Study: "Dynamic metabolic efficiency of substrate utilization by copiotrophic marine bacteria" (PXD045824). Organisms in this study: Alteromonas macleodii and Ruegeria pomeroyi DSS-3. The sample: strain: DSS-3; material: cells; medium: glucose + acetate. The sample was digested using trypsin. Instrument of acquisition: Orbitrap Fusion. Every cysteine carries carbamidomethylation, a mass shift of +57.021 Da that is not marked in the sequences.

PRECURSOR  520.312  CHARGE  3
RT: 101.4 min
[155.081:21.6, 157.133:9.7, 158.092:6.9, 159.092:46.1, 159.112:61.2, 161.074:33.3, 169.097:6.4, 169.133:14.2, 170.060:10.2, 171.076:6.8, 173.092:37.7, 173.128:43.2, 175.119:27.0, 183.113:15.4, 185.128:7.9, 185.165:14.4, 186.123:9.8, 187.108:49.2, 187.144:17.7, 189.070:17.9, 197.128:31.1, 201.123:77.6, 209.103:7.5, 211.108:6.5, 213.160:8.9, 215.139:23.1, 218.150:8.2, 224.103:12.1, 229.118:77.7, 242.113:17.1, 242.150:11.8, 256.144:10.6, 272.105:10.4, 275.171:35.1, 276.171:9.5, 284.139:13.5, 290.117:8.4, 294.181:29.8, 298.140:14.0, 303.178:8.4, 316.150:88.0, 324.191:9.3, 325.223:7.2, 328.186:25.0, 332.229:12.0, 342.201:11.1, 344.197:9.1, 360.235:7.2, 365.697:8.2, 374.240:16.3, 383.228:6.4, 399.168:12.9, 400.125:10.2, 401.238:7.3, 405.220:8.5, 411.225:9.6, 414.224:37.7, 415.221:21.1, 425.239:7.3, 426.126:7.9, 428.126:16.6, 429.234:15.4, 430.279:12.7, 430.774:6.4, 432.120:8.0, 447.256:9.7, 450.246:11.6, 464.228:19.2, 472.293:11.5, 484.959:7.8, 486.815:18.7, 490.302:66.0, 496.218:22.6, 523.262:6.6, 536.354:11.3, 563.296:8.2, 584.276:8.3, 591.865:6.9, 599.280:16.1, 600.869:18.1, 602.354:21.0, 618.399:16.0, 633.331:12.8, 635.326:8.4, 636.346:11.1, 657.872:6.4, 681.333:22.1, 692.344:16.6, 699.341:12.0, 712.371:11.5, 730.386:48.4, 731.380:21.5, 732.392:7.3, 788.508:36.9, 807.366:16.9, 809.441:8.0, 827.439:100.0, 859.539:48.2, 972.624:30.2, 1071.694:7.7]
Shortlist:
1. ATSVEVLAGLKPVFK, probability 0.99
Molecular formula: C73H123N17O20
Matched intensity: 32%
Cleavages seen: 10 of 14
From protein: Beta-ketothiolase (bktB, Q5LWU3)
Species: Ruegeria pomeroyi
Measured neutral mass: 1557.914 Da
Fragment matches: b2-H2O (155.08), b2 (173.09), y3²⁺ (197.13), b3-H2O (242.11), LAG internal (242.15), y2-H2O (276.17), y2 (294.18), SVE-H2O internal (298.14), SVE internal (316.15), EVL-H2O internal (324.19), KPV internal (325.22), VEV internal (328.19), EVL internal (342.20), PVF internal (344.20), SVEV internal (415.22), y8²⁺ (430.28), y4-H2O (472.29), y9²⁺ (486.82), y4 (490.30), y10²⁺ (536.35), y11-H2O²⁺ (591.87), y11²⁺ (600.87), y5 (618.40), y7 (788.51), y8 (859.54), y9 (972.62), y10 (1071.69)